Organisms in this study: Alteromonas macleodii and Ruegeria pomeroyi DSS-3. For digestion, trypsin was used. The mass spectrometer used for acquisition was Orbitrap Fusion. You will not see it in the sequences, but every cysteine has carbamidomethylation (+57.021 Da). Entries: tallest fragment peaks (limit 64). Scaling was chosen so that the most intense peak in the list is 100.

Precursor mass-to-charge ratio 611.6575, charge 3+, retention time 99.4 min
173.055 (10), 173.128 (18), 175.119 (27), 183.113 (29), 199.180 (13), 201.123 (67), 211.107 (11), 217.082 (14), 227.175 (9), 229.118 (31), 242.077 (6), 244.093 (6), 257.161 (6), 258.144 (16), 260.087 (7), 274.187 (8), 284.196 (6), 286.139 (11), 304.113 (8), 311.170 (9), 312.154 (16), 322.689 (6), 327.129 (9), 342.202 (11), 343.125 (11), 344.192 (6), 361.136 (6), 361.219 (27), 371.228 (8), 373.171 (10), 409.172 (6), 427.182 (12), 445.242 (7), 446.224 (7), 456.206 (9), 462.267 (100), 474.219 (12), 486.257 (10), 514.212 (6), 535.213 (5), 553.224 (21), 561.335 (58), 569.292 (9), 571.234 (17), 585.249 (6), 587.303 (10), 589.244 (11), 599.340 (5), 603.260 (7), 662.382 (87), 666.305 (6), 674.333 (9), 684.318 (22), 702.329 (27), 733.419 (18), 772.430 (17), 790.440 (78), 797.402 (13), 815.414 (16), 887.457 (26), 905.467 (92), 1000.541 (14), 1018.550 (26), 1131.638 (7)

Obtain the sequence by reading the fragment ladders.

Since the precursor at m/z 611.6575 has charge 3+, its neutral mass is 1831.951 Da.

y ladder, starting at 19.018 for water plus a proton, read from the C-terminus:
y1 175.119: +156.101 = R
y2 274.187: +99.068 = V
y3 361.219: +87.032 = S
y4 462.267: +101.048 = T
y5 561.335: +99.068 = V
y6 662.382: +101.047 = T
y7 733.419: +71.037 = A
y8 790.440: +57.021 = G
y9 905.467: +115.027 = D
y10 1018.550: +113.083 = L/I
y11 1131.638: +113.088 = L/I
From the end of the y ladder to the whole peptide (MH+): 701.32 = an open gap

Reading the b ions from the N-terminus, with a proton (1.007) as the start:
b2 229.118: +228.111 = possibly D + L/I, or E + V, or M + P
b(n) 589.244: +360.126 = an open gap
b(n) 702.329: +113.085 = L/I
b(n) 815.414: +113.085 = L/I

The steps fix <228.111><360.126>LLLDGATVTSVR, where a mass stands for residues that they leave open. Each L may be isoleucine.

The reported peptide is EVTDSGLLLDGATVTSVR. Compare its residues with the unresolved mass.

The gap of 228.111 is EV, calculated 228.111.
The gap of 360.126 is TDSG, calculated 360.128.
Peptide mass: 1831.953 Da (calculated).

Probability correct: 99%
Marked peaks: internal DG 173.055, y1 175.119, internal LL-CO 199.180, a2 201.123, b2-H2O 211.107, internal TD 217.082, internal LL 227.175, b2 229.118, internal DSG-H2O 242.077, internal DGA 244.093, y2-NH3 257.161, internal SGL 258.144, internal DSG 260.087, y2 274.187, internal GLL 284.196, internal LDG 286.139, internal TDS 304.113, b3-H2O 312.154, y6-H2O++ 322.689, internal LLD 342.202, y3-NH3 344.192, internal TDSG 361.136, y3 361.219, internal SGLL 371.228, internal DSGL 373.171, b4-H2O 427.182, y4-NH3 445.242, y4 462.267, b5-H2O 514.212, y5 561.335, b6-H2O 571.234, b6 589.244, y6 662.382, a7 674.333, b7-H2O 684.318, b7 702.329, y7 733.419, y8-H2O 772.430, y8 790.440, b8-H2O 797.402, b8 815.414, y9-H2O 887.457, y9 905.467, y10-H2O 1000.541, y10 1018.550, y11 1131.638